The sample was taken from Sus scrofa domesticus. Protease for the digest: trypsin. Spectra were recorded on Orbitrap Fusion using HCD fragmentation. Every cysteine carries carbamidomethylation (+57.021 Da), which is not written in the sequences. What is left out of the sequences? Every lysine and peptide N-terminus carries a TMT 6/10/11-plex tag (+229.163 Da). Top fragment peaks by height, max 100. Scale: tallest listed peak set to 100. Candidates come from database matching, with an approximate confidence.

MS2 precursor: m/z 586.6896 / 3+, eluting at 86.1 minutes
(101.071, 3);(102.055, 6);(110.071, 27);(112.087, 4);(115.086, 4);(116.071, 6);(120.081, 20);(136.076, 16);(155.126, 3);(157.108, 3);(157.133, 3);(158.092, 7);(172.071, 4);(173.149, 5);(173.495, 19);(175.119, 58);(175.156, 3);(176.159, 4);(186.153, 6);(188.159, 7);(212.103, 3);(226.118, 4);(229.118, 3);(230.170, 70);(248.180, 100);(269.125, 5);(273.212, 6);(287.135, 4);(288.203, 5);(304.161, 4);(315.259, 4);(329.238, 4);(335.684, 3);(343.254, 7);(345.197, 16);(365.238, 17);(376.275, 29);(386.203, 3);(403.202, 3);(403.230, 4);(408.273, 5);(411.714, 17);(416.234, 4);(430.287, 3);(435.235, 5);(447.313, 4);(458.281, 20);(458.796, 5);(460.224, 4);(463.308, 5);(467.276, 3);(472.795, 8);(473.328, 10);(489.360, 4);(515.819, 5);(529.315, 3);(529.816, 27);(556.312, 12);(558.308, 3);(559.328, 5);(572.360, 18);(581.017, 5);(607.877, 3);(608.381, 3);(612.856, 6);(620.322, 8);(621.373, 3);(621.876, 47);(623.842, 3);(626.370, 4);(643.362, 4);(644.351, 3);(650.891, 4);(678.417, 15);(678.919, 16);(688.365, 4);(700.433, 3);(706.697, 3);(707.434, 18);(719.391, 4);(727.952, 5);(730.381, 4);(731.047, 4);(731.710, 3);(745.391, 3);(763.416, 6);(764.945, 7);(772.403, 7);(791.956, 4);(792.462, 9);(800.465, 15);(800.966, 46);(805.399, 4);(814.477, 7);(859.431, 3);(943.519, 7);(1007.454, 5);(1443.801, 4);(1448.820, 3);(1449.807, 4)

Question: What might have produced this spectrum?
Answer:
#1 DLKENIAIVER (99%)

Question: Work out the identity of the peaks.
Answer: 230.170 [tag ion], 175.119 [y1], 621.876 [b7 2+], 529.816 [b5 2+], 458.281 [b2], 707.434 [y10 2+], 345.197 [b1], 678.919 [b8 2+ iso1], 678.417 [b8 2+], 472.795 [b4 2+], 158.092 [y1-NH3], 943.519 [y8], 814.477 [y7], 102.055 [E immonium], 727.952 [b9 2+], 581.017 [parent-NH3 3+], 408.273 [b3 2+], 403.230 [y3], 112.087 [R-NH3 immonium], 304.161 [y2], 287.135 [y2-NH3], 650.891 [y9 2+], 700.433 [y6], 386.203 [y3-NH3], 157.108 [y1-H2O], 430.287 [a2]

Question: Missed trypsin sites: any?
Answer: Total missed: 1 (after K3).